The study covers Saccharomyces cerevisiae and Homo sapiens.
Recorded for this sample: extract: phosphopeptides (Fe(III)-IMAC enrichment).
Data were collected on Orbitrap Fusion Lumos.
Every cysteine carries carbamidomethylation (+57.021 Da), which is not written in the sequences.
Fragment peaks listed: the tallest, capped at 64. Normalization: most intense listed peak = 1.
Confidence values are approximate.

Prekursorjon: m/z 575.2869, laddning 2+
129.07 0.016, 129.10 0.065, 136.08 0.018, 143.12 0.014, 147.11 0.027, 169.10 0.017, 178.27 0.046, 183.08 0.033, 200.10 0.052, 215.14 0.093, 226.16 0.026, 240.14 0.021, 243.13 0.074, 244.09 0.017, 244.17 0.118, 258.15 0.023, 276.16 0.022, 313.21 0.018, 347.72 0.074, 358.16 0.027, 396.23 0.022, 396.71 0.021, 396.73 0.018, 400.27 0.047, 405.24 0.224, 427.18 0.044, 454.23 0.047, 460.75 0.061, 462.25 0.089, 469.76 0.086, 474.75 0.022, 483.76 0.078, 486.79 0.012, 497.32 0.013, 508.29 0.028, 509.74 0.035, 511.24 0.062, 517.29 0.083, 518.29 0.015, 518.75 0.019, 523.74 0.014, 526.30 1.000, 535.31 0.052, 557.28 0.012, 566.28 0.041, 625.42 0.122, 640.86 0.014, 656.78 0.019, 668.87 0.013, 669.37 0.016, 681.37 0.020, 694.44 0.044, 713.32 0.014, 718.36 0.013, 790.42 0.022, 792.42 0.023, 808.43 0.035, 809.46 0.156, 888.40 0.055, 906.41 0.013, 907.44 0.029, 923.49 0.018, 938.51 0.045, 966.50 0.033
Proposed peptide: no confident match